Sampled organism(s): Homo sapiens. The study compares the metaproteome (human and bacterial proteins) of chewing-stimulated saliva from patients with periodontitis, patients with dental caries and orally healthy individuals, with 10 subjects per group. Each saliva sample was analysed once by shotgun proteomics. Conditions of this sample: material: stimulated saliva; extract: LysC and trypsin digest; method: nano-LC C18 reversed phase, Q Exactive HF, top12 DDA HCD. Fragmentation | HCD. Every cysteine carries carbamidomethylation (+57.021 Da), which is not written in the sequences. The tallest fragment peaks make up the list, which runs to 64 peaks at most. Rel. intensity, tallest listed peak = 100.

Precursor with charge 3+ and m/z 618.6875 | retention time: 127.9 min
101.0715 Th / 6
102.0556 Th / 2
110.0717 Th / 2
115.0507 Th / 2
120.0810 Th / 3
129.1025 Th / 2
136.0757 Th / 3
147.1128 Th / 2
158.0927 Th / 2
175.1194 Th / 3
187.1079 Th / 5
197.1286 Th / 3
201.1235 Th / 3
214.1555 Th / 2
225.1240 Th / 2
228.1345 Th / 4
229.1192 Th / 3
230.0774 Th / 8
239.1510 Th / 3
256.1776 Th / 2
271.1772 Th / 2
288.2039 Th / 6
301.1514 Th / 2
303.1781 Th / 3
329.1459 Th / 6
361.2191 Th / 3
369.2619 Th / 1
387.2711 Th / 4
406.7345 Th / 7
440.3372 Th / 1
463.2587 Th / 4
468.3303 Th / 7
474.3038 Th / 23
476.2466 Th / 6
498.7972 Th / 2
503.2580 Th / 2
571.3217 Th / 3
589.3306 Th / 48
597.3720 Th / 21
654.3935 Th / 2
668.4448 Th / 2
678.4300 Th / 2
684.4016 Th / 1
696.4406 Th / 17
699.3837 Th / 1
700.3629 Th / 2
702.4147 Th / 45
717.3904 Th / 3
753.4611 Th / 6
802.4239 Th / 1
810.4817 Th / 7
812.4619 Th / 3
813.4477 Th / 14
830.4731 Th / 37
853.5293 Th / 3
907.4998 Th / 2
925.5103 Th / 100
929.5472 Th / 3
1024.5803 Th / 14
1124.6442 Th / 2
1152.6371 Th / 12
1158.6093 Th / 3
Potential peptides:
* VRLVEVGGDVQLDSVRI: very high
PTMs: none; Elemental formula: C80H140N24O26; Protein: Galectin-7 (LGALS7, P47929); Position in protein: 119-135; Organism: Homo sapiens; Measured neutral mass: 1853.041 Da; Order taken from the database: V1-R2, R16-I17
Ions assigned: 925.5103 -> b9, 589.3306 -> y5, 702.4147 -> y6, 830.4731 -> y7, 474.3038 -> y4, 597.3720 -> b5, 696.4406 -> b6, 1024.5803 -> b10, 813.4477 -> y7-NH3, 1152.6371 -> b11, 230.0774 -> GGD internal, 406.7345 -> y7-H2O++, 810.4817 -> b8, 468.3303 -> b4, 101.0715 -> Imm-Q, 329.1459 -> VGGD internal, 288.2039 -> y2, 753.4611 -> b7, 187.1079 -> SV internal, 228.1345 -> VQ internal, 387.2711 -> y3, 463.2587 -> b9++, 812.4619 -> y7-H2O, 120.0810 -> b2-NH3++, 929.5472 -> y8, 201.1235 -> VE-CO internal, 1158.6093 -> y11, 571.3217 -> y5-H2O, 229.1192 -> VE internal, 239.1510 -> b2-NH3, 115.0507 -> GG internal, 668.4448 -> a6, 271.1772 -> y2-NH3, 256.1776 -> b2, 1124.6442 -> a11, 102.0556 -> Imm-E, 678.4300 -> b6-H2O, 907.4998 -> b9-H2O, 369.2619 -> b3, 440.3372 -> a4, 684.4016 -> y6-H2O